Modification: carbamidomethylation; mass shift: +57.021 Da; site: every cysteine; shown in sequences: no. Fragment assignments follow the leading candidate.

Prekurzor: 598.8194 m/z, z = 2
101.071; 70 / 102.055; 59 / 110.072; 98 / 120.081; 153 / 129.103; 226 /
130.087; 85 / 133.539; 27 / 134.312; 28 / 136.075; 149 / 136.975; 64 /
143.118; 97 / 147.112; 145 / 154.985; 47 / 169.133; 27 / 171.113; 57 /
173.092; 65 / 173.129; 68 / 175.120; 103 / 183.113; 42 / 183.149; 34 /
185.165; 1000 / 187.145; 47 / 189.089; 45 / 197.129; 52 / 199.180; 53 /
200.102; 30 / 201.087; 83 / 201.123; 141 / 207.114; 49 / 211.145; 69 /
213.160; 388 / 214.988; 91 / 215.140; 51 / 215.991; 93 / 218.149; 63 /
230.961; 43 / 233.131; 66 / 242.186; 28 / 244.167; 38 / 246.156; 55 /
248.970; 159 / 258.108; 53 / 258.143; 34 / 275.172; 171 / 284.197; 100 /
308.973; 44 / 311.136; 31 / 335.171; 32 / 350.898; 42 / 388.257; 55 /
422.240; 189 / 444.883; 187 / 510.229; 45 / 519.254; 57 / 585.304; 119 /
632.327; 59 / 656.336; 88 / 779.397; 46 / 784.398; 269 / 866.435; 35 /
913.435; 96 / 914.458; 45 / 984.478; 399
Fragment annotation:
y1 +K 147.112
y2 +A 218.149
y3 +G 275.172
y4 +F 422.240
y5 +Y 585.304
y6 +A 656.336
y8 +GA 784.398
y9 +E 913.435
y10 +A 984.478
b2 +IV 213.160
b3 +A 284.197
y1-H2O 129.103
y1-NH3 130.087
y2-NH3 201.123
y3-NH3 258.143
a2 185.165
internal VA-CO 143.118
internal VA 171.113
internal AE-CO 173.092
internal GAA 200.102
internal AE 201.087
internal AEG 258.108
internal YF 311.136
immonium E 102.055
immonium F 120.081
immonium Y 136.075
Candidate: IVAEGAAYFGAK (0.99)
Formula: C56H85N13O16
Cleavages seen: 9 of 11
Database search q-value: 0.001
Protein match: Chaperone DnaK (H312_03534, A0A059EWH9)
Observed mass: 1195.624 Da
Residues whose order the peaks leave open: I1-V2, G5-A6

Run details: The biological source of the sample is Anncaliia algerae. Sample details: material: purified polar tubes from germinated spores; extract: 2.5% SDS extract. Digestion protease: trypsin. Run on Q Exactive HF, fragmented with HCD.